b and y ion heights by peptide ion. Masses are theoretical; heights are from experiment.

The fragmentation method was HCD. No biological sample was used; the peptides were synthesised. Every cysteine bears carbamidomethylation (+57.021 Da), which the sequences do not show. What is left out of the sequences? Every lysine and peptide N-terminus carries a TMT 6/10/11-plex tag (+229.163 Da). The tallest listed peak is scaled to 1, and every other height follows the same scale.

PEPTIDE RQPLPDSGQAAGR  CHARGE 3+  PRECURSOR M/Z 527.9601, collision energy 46
• 175.119 0.50 "y1"
• 193.639 0.38 "b1++"
• 232.140 0.12 "y2"
• 257.669 0.38 "b2++"
• 303.178 0.17 "y3"
• 306.195 0.43 "b3++"
• 362.737 0.21 "b4++"
• 374.215 0.26 "y4"
• 386.271 0.57 "b1"
• 411.263 0.07 "b5++"
• 429.707 0.02 "y9++"
• 468.777 0.53 "b6++"
• 502.273 0.07 "y5"
• 512.293 0.09 "b7++"
• 514.330 0.09 "b2"
• 540.804 0.19 "b8++"
• 559.295 0.19 "y6"
• 604.833 0.22 "b9++"
• 611.383 0.07 "b3"
• 640.351 0.03 "b10++"
• 646.327 1.00 "y7"
• 724.467 0.09 "b4"
• 761.354 0.26 "y8"
• 858.406 0.45 "y9"
• 936.546 0.03 "b6"
• 971.490 0.03 "y10"
• 1068.543 0.07 "y11"
• 1080.600 0.03 "b8"

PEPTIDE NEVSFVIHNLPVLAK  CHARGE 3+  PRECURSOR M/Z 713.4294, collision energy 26
• 376.276 0.14 "y1"
• 378.763 0.05 "y5++"
• 447.313 0.19 "y2"
• 473.256 0.03 "b2"
• 560.397 0.18 "y3"
• 560.856 0.09 "y8++"
• 572.324 0.02 "b3"
• 578.322 0.41 "b8++"
• 617.398 0.01 "y9++"
• 635.343 1.00 "b9++"
• 659.356 0.04 "b4"
• 659.465 0.05 "y4"
• 691.885 0.40 "b10++"

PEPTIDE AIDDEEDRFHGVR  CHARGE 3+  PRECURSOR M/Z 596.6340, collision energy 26
• 175.119 0.53 "y1"
• 301.207 0.04 "b1"
• 308.172 0.02 "y5++"
• 331.209 0.04 "y3"
• 386.222 0.39 "y6++"
• 414.291 0.02 "b2"
• 443.736 0.53 "y7++"
• 468.268 0.04 "y4"
• 508.257 0.26 "y8++"
• 529.318 0.29 "b3"
• 572.778 1.00 "y9++"
• 587.283 0.14 "b8++"
• 615.336 0.05 "y5"
• 630.292 0.58 "y10++"
• 644.345 0.56 "b4"
• 660.817 0.03 "b9++"
• 729.347 0.05 "b10++"
• 744.347 0.06 "y12++"
• 757.857 0.09 "b11++"
• 773.388 0.11 "b5"
• 807.391 0.50 "b12++"
• 902.430 0.20 "b6"
• 1017.457 0.17 "b7"

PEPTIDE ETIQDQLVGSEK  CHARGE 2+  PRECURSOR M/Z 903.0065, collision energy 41
• 359.213 1.00 "b1"
• 376.276 0.67 "y1"
• 460.260 0.99 "b2"
• 505.318 0.21 "y2"
• 573.345 0.38 "b3"
• 592.350 0.22 "y3"
• 649.372 0.61 "y4"
• 701.403 0.25 "b4"
• 748.440 0.30 "y5"
• 816.430 0.87 "b5"
• 861.524 0.08 "y6"
• 944.489 0.53 "b6"
• 989.583 0.07 "y7"
• 1057.573 0.16 "b7"
• 1104.610 0.05 "y8"
• 1156.641 0.09 "b8"

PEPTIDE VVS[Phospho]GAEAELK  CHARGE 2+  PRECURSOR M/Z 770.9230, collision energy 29
• 329.239 1.00 "b1"
• 376.276 0.67 "y1"
• 428.307 0.51 "b2"
• 489.360 0.43 "y2"
• 595.305 0.02 "b3"
• 618.402 0.17 "y3"
• 689.440 0.33 "y4"
• 818.482 0.17 "y5"
• 852.407 0.07 "b6"
• 889.519 0.06 "y6"
• 923.444 0.02 "b7"
• 946.541 0.38 "y7"
• 1052.486 0.04 "b8"
• 1113.539 0.04 "y8"

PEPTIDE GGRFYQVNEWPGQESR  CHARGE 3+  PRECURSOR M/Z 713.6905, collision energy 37
• 175.119 0.28 "y1"
• 250.661 0.09 "b3++"
• 262.151 0.50 "y2"
• 287.192 0.02 "b1"
• 324.195 0.04 "b4++"
• 337.167 0.13 "y6++"
• 344.213 0.01 "b2"
• 391.194 0.06 "y3"
• 405.727 0.05 "b5++"
• 430.206 0.01 "y7++"
• 469.756 0.20 "b6++"
• 500.314 0.02 "b3"
• 519.290 0.09 "b7++"
• 576.312 0.36 "b8++"
• 640.833 0.94 "b9++"
• 647.383 0.02 "b4"
• 673.326 1.00 "y6"
• 733.873 0.37 "b10++"
• 782.399 0.02 "b11++"
• 810.446 0.05 "b5"
• 810.910 0.12 "b12++"
• 859.406 0.32 "y7"
• 874.939 0.06 "b13++"
• 926.940 0.01 "y15++"
• 938.505 0.05 "b6"
• 939.460 0.09 "b14++"
• 988.448 0.11 "y8"
• 1037.573 0.03 "b7"
• 1102.491 0.21 "y9"
• 1151.616 0.06 "b8"
• 1201.560 0.10 "y10"
• 1280.658 0.20 "b9"
• 1329.618 0.03 "y11"
• 1466.738 0.04 "b10"
• 1492.682 0.03 "y12"
• 1639.750 0.02 "y13"

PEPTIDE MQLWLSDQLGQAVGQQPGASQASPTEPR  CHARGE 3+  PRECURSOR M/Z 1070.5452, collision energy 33
• 175.119 0.11 "y1"
• 272.172 0.67 "y2"
• 489.269 0.11 "b2"
• 599.315 0.83 "y5"
• 602.353 0.22 "b3"
• 686.347 0.28 "y6"
• 757.384 0.22 "y7"
• 788.433 0.39 "b4"
• 885.442 0.11 "y8"
• 901.517 0.50 "b5"
• 972.474 0.22 "y9"
• 988.549 0.11 "b6"
• 1103.576 0.17 "b7"
• 1197.586 1.00 "y12"
• 1231.634 0.22 "b8"
• 1325.644 0.17 "y13"
• 1344.718 0.17 "b9"
• 1401.740 0.06 "b10"
• 1510.724 0.11 "y15"

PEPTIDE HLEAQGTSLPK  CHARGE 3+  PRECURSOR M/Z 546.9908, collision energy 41
• 184.118 0.01 "b1++"
• 237.168 0.15 "y2++"
• 240.660 0.03 "b2++"
• 305.182 0.22 "b3++"
• 340.700 0.15 "b4++"
• 367.229 0.35 "b1"
• 376.276 0.29 "y1"
• 404.729 0.08 "b5++"
• 433.240 0.06 "b6++"
• 473.328 1.00 "y2"
• 480.313 0.18 "b2"
• 586.413 0.04 "y3"
• 609.356 0.33 "b3"
• 673.445 0.05 "y4"
• 680.393 0.22 "b4"
• 774.492 0.01 "y5"
• 808.451 0.08 "b5"
• 831.514 0.02 "y6"
• 865.473 0.04 "b6"
• 966.521 0.01 "b7"

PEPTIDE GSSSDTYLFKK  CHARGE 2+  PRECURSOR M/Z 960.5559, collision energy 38
• 287.192 0.18 "b1"
• 374.224 0.19 "b2"
• 376.276 0.60 "y1"
• 461.256 0.18 "b3"
• 548.288 0.11 "b4"
• 578.878 0.03 "y5++"
• 629.402 0.23 "y6++"
• 663.315 1.00 "b5"
• 686.916 0.03 "y7++"
• 733.534 0.45 "y2"
• 764.362 0.28 "b6"
• 772.922 0.15 "b10++"
• 817.464 0.05 "y10++"
• 880.602 0.42 "y3"
• 927.426 0.42 "b7"
• 993.686 0.22 "y4"
• 1040.510 0.32 "b8"
• 1156.749 0.11 "y5"
• 1187.578 0.15 "b9"
• 1257.797 0.33 "y6"
• 1372.824 0.05 "y7"
• 1459.856 0.06 "y8"
• 1544.836 0.06 "b10"
• 1546.888 0.03 "y9"
• 1633.920 0.03 "y10"

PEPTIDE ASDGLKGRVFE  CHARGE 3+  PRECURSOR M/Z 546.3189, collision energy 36
• 148.060 0.02 "y1"
• 295.129 0.05 "y2"
• 301.207 0.03 "b1"
• 388.239 0.06 "b2"
• 482.793 0.01 "y6++"
• 503.266 0.46 "b3"
• 515.818 0.08 "b6++"
• 539.335 0.01 "y7++"
• 544.329 0.02 "b7++"
• 560.288 0.05 "b4"
• 567.845 1.00 "y8++"
• 607.320 0.01 "y5"
• 625.359 0.03 "y9++"
• 668.875 0.05 "y10++"

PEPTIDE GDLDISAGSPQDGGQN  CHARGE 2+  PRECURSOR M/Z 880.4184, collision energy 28
• 261.119 0.12 "y2"
• 318.141 0.05 "y3"
• 375.162 0.05 "y4"
• 402.219 0.05 "b2"
• 490.189 0.09 "y5"
• 515.303 0.05 "b3"
• 630.330 0.32 "b4"
• 715.301 0.75 "y7"
• 743.414 0.35 "b5"
• 802.333 0.05 "y8"
• 830.446 0.30 "b6"
• 859.354 0.09 "y9"
• 901.483 0.31 "b7"
• 930.391 0.06 "y10"
• 958.504 0.23 "b8"
• 1045.536 1.00 "b9"
• 1270.648 0.20 "b11"
• 1385.675 0.15 "b12"
• 1442.696 0.06 "b13"
• 1499.718 0.08 "b14"

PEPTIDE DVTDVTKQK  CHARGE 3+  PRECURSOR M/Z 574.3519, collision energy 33
• 345.197 0.15 "b1"
• 376.276 0.16 "y1"
• 431.300 0.05 "y3++"
• 444.266 0.07 "b2"
• 481.824 0.07 "y4++"
• 504.334 0.07 "y2"
• 531.358 1.00 "y5++"
• 545.313 0.03 "b3"
• 588.871 0.06 "y6++"
• 609.361 0.10 "b7++"
• 639.395 0.16 "y7++"
• 660.340 0.49 "b4"
• 673.390 0.07 "b8++"
• 688.929 0.18 "y8++"
• 759.409 0.03 "b5"

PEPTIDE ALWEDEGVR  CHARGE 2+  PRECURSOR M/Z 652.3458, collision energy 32
• 175.119 0.41 "y1"
• 274.187 0.02 "y2"
• 301.207 0.38 "b1"
• 331.209 0.42 "y3"
• 414.291 0.34 "b2"
• 460.251 1.00 "y4"
• 575.278 0.15 "y5"
• 600.371 0.16 "b3"
• 704.321 0.06 "y6"
• 729.413 0.21 "b4"
• 844.440 0.80 "b5"
• 890.400 0.18 "y7"
• 973.483 0.19 "b6"
• 1003.484 0.20 "y8"
• 1030.504 0.28 "b7"
• 1129.573 0.11 "b8"